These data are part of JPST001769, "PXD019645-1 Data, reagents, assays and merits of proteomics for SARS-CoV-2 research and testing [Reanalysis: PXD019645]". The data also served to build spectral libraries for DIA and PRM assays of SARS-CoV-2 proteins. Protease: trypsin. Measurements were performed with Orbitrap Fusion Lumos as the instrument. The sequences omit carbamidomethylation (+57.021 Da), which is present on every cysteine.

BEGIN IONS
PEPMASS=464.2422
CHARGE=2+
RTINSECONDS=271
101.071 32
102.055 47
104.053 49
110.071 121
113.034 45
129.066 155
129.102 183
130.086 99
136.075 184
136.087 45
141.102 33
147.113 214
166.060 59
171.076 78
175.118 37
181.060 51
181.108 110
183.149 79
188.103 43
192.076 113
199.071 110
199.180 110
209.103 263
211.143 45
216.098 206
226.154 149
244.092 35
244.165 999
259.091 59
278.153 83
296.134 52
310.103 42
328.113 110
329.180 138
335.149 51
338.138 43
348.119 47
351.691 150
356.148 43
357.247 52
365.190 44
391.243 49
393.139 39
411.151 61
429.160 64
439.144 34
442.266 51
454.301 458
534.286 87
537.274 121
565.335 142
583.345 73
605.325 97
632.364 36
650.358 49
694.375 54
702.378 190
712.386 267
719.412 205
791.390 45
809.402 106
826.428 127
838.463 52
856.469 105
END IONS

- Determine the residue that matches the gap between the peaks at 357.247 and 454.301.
  The observed gap, 97.054, agrees with the residue mass of proline (P), 97.053.

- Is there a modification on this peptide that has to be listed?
  No.

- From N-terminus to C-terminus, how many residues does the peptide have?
  The peptide has 8 residues.

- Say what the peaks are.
  immonium E 102.055
y1-H2O 129.102
y1-NH3 130.086
y1 147.113
int(PL-CO) 183.149
a2 188.103
b2-NH3 199.071
int(PL) 211.143
b2 216.098
y2-H2O 226.154
int(NE) 244.092
y2 244.165
int(EE) 259.091
b3-NH3 328.113
y3 357.247
y4 454.301
y5-H2O 565.335
y5 583.345
y6-H2O 694.375
y6 712.386
y7-NH3 809.402
y7 826.428

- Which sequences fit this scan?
  TNEEPLPK
Reliability: confident, 99%

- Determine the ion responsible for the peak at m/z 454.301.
  m/z 454.301 is assigned as y4, that is, the last 4 residues (PLPK), charge 1+.

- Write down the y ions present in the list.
  y1, y2, y3, y4, y5, y6 and y7.

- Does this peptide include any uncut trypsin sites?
  There are none.